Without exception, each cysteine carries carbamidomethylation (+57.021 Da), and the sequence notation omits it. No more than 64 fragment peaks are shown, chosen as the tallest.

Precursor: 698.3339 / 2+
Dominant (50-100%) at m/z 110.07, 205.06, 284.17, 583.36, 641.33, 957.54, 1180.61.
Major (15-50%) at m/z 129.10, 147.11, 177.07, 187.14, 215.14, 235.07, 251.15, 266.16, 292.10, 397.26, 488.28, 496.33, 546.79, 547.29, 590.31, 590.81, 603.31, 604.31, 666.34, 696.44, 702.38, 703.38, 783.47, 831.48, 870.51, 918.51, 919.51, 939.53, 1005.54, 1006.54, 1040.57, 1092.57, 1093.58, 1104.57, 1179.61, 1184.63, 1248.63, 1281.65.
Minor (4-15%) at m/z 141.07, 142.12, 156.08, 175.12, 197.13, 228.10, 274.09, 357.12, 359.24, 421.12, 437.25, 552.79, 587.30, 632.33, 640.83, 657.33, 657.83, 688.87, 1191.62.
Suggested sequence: M[Oxidation]GSM[Oxidation]SSSISVLHK 99%
PTMs: oxidation on M1 and oxidation on M4
Chemical formula: C56H98N16O21S2
Calculated monoisotopic mass: 1394.6534 Da
Explained peaks:
H immonium 110.07
y1-H2O 129.10
b2-CH4SO 141.07
y1 147.11
a2 177.07
b2 205.06
b3-CH4SO 228.10
int. SM[Oxidation] 235.07
int. LH 251.15
y2-H2O 266.16
b3-H2O 274.09
y2 284.17
b3 292.10
y3 397.26
b4-H2O 421.12
int. SVLH 437.25
y4 496.33
y10++ 552.79
y5 583.36
y11-H2O++ 587.30
prec-CH4SO++ 666.34
y6 696.44
y7 783.47
y8 870.51
y9-H2O 939.53
y9 957.54
y10-CH4SO 1040.57
y10 1104.57
y12-CH4SO 1184.63
y11 1191.62
y12 1248.63

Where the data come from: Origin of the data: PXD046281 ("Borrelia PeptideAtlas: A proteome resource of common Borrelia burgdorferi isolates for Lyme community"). Species of origin: Borreliella burgdorferi. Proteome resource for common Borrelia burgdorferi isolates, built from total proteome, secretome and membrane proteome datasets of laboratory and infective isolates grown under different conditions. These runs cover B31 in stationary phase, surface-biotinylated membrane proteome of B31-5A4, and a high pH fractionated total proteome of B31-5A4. Sample conditions: run type: fraction series; strain: B31-5A4; extract: total proteome, high pH reversed-phase fractionation; fraction: fraction 10.